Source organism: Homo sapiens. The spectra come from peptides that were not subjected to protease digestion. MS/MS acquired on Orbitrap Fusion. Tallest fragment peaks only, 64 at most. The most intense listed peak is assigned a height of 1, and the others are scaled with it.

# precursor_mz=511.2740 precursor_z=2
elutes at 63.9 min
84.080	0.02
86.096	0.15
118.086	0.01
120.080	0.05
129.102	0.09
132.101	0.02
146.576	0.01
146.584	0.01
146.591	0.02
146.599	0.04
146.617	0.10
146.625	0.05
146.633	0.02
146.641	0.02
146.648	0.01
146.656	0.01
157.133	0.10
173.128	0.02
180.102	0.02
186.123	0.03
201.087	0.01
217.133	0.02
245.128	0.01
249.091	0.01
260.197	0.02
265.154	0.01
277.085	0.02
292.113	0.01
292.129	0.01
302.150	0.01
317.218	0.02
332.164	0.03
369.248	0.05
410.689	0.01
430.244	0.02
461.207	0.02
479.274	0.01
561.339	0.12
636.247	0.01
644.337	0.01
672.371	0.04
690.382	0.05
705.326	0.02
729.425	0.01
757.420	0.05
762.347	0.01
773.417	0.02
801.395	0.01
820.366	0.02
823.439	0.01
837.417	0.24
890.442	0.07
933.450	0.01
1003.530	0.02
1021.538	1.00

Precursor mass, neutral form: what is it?
1020.533 Da. Working: subtract the proton mass 1.00728 from the m/z, then multiply by 2.

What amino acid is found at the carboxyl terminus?
L/I, leucine or isoleucine.

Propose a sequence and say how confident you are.
ALM(ox)EPFGKL
Match confidence: 99%
Close rivals: -

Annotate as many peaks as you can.
84.080  K-NH3 immonium
86.096  L/I immonium
120.080  F immonium
132.101  y1
157.133  a2
260.197  y2
302.150  PFG internal
317.218  y3
332.164  b3
430.244  PFGK internal
461.207  b4
479.274  p-CH4SO(2+)
561.339  y5
672.371  y6-H2O
690.382  y6
705.326  b6
762.347  b7
773.417  y7-CH4SO
837.417  y7
890.442  b8
1021.538  p

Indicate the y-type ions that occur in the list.
y1, y2, y3, y5, y6 and y7.